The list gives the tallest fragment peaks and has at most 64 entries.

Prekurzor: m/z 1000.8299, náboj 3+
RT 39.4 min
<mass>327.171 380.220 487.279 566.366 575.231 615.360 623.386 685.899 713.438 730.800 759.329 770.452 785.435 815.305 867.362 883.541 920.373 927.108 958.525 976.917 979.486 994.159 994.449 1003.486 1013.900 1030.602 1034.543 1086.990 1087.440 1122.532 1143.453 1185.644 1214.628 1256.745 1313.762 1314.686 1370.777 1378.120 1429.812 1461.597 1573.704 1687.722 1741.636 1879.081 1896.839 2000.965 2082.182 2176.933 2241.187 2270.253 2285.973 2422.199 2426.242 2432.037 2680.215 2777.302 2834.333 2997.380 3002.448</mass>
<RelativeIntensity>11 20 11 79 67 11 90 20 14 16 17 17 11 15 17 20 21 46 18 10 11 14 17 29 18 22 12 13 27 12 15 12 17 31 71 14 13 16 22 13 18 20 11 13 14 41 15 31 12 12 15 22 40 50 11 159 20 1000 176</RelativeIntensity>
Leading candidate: YGPPC[Carbamidomethyl]PSC[Carbamidomethyl]PAPEFLGGPSVFLFPPK[Carbamidomethyl]PK 30%; alternatively none of these 70%
Labelled peaks: 575.231 = b5; 623.386 = y5; 685.899 = y12^2; 770.452 = y6; 883.541 = y7; 1030.602 = y8; 1087.440 = b10; 1313.762 = y11; 1370.777 = y12; 1573.704 = b14; 1687.722 = b16; 2082.182 = y19; 2426.242 = y22

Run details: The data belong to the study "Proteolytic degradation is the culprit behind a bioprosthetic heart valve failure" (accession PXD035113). The sample was prepared from Homo sapiens. Digested with trypsin. Which instrument? maXis.